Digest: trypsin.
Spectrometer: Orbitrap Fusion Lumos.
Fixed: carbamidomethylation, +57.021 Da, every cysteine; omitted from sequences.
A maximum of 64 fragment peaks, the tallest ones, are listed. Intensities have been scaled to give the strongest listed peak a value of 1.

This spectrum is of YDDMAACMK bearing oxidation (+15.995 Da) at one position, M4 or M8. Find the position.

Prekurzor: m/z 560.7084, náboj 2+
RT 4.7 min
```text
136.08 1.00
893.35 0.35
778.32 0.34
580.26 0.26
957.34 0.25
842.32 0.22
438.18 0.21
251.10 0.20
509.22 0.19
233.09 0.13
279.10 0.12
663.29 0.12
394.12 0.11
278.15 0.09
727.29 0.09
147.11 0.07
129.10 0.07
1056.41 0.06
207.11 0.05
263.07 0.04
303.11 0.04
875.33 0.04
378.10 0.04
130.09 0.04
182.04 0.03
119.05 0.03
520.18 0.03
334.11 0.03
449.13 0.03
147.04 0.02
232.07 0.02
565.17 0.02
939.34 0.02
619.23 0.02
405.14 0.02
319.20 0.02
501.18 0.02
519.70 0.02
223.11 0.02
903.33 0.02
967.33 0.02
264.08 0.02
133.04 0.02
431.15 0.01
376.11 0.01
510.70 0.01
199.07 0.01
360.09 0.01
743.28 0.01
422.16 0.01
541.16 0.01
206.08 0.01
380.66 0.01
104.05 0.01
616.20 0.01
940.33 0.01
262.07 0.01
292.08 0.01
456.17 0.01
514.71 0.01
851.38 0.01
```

The modification lies on M4, hence YDDM[+15.9949]AACMK. Looking at y3 at 438.18, y4 at 509.22 and y5 at 580.26, the match is with M4, not with M8.

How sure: 99%
Explained peaks: 104.05 is imm. M; 129.10 is y1-H2O; 130.09 is y1-NH3; 133.04 is imm. C(cam); 136.08 is imm. Y; 147.11 is y1; 232.07 is int. AC; 251.10 is a2; 263.07 is int. DM[+15.9949]; 264.08 is int. CM-CO; 278.15 is y2; 279.10 is b2; 292.08 is int. CM; 303.11 is int. AAC; 334.11 is int. DM[+15.9949]A; 376.11 is b3-H2O; 378.10 is int. DDM[+15.9949]; 394.12 is b3; 405.14 is int. DM[+15.9949]AA; 438.18 is y3; 449.13 is int. DDM[+15.9949]A; 509.22 is y4; 541.16 is b4; 580.26 is y5; 619.23 is b6-CH4SO; 663.29 is y6-CH4SO; 727.29 is y6; 778.32 is y7-CH4SO; 842.32 is y7; 893.35 is y8-CH4SO; 939.34 is y8-H2O; 940.33 is y8-NH3; 957.34 is y8